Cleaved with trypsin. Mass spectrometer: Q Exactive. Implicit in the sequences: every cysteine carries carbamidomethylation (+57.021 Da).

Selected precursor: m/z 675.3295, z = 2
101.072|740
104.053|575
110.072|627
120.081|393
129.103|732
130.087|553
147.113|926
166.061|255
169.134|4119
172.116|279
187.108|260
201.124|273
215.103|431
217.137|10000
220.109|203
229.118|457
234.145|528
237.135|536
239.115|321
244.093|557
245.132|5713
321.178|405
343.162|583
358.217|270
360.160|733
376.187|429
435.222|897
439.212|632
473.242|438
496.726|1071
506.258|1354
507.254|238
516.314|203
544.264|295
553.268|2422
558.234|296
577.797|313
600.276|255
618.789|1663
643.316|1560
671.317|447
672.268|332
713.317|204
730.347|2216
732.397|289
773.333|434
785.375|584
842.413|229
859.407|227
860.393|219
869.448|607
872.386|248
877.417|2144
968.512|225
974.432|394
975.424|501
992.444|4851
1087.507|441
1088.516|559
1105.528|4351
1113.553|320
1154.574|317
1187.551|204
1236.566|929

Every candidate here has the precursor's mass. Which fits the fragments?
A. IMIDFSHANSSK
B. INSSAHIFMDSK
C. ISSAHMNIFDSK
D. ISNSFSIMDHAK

A - IMIDFSHANSSK.

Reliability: 99%
Marked peaks:
147.113,y1
234.145,y2
321.178,y3
435.222,y4
506.258,y5
643.316,y6
730.347,y7
877.417,y8
439.212,y8^2+
992.444,y9
496.726,y9^2+
1105.528,y10
553.268,y10^2+
1236.566,y11
618.789,y11^2+
245.132,b2
358.217,b3
473.242,b4
129.103,y1-H2O
130.087,y1-NH3
713.317,y7-NH3
859.407,y8-H2O
860.393,y8-NH3
974.432,y9-H2O
975.424,y9-NH3
544.264,y10-H2O^2+
217.137,a2
201.124,internal-ID-CO
229.118,internal-ID
360.160,internal-MID
376.187,internal-IDF
104.053,imm. M
110.072,imm. H
120.081,imm. F
507.254,y5 isotope
Looks chimeric with: VDQLSNDVNAVHTDVQAAK/3 at m/z 675.34, with b2 215.103, b3 343.162, y5 516.314, y7 732.397, y8 869.448, y9 968.512